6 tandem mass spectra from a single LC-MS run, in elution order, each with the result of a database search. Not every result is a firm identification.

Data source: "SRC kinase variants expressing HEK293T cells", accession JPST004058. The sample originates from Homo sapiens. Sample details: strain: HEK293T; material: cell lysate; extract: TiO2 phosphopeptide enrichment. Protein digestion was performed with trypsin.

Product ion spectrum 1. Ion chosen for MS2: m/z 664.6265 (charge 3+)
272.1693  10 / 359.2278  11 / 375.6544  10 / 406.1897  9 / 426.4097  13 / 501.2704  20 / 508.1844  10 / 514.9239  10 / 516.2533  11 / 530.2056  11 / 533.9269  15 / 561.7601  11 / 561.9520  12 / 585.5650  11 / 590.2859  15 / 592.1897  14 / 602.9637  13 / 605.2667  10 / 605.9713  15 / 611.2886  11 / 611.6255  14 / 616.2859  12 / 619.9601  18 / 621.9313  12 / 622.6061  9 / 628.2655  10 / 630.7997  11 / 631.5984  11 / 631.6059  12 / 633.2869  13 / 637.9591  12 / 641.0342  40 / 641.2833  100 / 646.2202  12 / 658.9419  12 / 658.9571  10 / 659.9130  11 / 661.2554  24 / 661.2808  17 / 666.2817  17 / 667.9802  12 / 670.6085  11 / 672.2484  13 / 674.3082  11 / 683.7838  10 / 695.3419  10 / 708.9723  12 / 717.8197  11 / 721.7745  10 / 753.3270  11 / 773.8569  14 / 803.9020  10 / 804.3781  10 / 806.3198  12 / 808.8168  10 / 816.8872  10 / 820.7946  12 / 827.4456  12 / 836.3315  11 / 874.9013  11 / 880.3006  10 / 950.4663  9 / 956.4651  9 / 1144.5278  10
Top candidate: EEEVERPVSS(ph)PGDPEQK
Confidence: likely, 75%
Not ruled out: EEEVERPVS(ph)SPGDPEQK - long shot, 15%
Species: Homo sapiens
Matched peaks, taking the likeliest candidate:
ion	m/z
y4	501.2704
y5	616.2859
y13²⁺	753.3270
b8-H2O	950.4663
b11-H3PO4²⁺	611.2886
parent-NH3³⁺	658.9419

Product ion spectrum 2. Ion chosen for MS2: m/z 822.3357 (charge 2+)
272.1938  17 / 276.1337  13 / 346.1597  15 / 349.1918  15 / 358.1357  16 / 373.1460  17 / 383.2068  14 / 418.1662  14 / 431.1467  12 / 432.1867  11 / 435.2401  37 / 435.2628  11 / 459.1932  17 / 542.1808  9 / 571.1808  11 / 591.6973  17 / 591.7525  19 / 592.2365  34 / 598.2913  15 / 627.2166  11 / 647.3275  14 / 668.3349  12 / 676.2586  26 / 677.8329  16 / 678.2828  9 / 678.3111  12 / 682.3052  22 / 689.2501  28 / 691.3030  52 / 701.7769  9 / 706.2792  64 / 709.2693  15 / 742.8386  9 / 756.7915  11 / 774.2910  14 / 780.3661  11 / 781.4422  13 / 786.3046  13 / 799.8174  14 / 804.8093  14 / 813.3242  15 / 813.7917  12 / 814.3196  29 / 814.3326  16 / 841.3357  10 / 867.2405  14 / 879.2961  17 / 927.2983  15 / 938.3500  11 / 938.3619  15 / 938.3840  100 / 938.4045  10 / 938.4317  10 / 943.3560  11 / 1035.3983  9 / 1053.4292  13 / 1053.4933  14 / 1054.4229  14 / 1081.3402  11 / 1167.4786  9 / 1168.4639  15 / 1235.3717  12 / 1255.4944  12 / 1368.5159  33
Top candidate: FQNSDNPY(ph)YYPR
Confidence: likely, 75%
Not ruled out: FQNSDNPYY(ph)YPR - long shot, 20%
Species: Homo sapiens
Matched peaks, taking the likeliest candidate:
ion	m/z
y3	435.2401
y4	598.2913
y5	841.3357
y6	938.3840
y10	1368.5159
b2	276.1337
b5	592.2365
b6	706.2792
y7-NH3	1035.3983
y10-NH3²⁺	676.2586
b3-NH3	373.1460
b4-H2O	459.1932
b6-NH3	689.2501
b7-NH3	786.3046
a6	678.2828
parent-H2O²⁺	813.3242

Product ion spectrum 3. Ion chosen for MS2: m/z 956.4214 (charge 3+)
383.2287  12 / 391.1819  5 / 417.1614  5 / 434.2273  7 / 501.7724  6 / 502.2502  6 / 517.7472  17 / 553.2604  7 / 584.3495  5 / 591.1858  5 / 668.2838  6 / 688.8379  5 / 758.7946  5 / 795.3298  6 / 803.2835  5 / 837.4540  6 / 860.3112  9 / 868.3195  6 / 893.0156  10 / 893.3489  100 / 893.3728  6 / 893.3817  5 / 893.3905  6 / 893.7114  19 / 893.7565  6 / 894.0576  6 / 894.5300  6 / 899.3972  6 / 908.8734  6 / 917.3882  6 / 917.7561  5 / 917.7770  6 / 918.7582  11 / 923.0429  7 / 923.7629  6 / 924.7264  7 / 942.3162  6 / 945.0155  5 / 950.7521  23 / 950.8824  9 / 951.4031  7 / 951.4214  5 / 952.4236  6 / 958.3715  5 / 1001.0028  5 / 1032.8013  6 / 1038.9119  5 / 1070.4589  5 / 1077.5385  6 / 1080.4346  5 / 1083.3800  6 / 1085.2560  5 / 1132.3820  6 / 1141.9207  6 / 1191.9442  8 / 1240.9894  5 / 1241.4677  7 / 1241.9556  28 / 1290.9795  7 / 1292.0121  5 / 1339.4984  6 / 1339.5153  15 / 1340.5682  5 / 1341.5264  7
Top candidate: EEASLLSHS(ph)PGTSNQSQPC(cam)S(ph)PKPIR
Confidence: long shot, 20%
Not ruled out: EEASLLSHSPGTSNQS(ph)QPC(cam)S(ph)PKPIR - long shot, 15%; EEASLLSHSPGTS(ph)NQSQPC(cam)S(ph)PKPIR - long shot, 10%; EEASLLS(ph)HSPGTSNQSQPC(cam)S(ph)PKPIR - long shot, 10%
Matched peaks, taking the likeliest candidate:
ion	m/z
y8²⁺	517.7472
b4	417.1614
b17²⁺	917.3882
b17-NH3²⁺	908.8734
b20-H3PO4²⁺	1080.4346
parent-H3PO4³⁺	923.7629
parent-NH3³⁺	950.7521

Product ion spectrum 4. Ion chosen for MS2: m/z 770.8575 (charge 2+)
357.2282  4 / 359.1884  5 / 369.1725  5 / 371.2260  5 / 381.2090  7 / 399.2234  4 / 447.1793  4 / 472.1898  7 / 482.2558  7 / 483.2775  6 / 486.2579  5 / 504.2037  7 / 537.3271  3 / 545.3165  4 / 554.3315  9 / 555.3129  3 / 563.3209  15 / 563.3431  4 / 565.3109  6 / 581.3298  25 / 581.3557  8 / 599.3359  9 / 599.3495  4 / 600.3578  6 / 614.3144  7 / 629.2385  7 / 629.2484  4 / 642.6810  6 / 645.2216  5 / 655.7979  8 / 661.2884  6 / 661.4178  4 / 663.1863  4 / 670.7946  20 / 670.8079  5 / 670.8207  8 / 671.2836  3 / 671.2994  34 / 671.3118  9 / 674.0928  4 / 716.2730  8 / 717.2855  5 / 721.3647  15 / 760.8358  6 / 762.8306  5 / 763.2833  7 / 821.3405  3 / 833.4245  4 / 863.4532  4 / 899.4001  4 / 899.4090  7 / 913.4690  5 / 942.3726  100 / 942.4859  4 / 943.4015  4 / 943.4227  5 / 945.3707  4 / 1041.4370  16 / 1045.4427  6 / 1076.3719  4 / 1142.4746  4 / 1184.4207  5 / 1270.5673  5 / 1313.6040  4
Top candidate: SLPTTVPESPNY(ph)R
Confidence: near certain, 99%
Chemical formula: C64H102N17O25P
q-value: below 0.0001
Species: Homo sapiens
Residues the ladder does not order: S1-L2, P3-T4, P7-E8, P10-R13
Matched peaks:
ion	m/z
y4	629.2484
y5	716.2730
y7	942.3726
y8	1041.4370
y9	1142.4746
y11²⁺	670.7946
b4	399.2234
b6	599.3359
b4-H2O	381.2090
b5-H2O	482.2558
b6-H2O	581.3298
a4	371.2260

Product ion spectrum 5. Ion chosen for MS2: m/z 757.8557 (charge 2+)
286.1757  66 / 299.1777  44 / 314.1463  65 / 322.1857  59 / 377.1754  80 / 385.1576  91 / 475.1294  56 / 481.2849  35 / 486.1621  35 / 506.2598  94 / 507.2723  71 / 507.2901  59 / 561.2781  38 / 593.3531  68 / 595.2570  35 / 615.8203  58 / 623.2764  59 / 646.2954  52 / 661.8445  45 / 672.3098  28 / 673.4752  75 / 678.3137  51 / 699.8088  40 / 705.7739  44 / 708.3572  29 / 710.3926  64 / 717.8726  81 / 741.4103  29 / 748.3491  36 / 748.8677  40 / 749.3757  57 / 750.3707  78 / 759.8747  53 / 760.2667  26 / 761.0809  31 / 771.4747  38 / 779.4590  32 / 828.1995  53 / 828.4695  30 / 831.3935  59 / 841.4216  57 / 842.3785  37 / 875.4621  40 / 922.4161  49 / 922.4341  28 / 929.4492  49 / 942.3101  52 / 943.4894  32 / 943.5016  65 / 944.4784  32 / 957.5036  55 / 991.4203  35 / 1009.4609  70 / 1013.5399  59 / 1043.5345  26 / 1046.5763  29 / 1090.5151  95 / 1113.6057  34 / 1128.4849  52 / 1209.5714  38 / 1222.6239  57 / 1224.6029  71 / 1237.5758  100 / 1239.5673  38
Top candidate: RPLNIY(ph)GDVEMK
Confidence: very likely, 90%
Chemical formula: C63H104N17O22PS
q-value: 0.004
Species: Homo sapiens
Residues the ladder does not order: R1-N4, I5-Y6, G7-D8, V9-E10, M11-K12
Matched peaks:
ion	m/z
y4	506.2598
y6	678.3137
b4	481.2849
b8	1009.4609
b10	1237.5758
b8-H2O	991.4203
b9-H2O	1090.5151
a10	1209.5714

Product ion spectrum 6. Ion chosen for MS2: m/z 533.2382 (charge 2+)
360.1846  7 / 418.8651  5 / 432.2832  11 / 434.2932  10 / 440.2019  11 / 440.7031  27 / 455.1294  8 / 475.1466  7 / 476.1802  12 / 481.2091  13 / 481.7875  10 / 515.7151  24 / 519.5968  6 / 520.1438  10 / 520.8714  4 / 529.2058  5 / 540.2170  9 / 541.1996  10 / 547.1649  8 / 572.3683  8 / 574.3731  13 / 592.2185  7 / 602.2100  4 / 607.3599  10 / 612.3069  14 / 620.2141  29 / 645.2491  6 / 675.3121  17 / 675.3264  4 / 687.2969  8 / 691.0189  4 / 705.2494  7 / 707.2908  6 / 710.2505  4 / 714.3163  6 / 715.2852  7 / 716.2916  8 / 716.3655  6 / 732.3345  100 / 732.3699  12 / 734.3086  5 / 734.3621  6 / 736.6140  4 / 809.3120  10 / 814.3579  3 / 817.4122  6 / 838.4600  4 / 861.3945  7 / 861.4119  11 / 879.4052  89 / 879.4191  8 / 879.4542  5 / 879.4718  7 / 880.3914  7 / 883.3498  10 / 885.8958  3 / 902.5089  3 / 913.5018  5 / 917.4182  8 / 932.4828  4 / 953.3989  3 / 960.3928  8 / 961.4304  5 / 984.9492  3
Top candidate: DAFGY(ph)ATLK
Confidence: near certain, 99%
Chemical formula: C46H69N10O17P
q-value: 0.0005
Species: Homo sapiens
Residues the ladder does not order: D1-A2, A6-K9
Matched peaks:
ion	m/z
y4	432.2832
y5	675.3121
y6	732.3345
y7	879.4052
y7²⁺	440.2019
y7-H2O	861.3945
int(Y(ph)ATL)	529.2058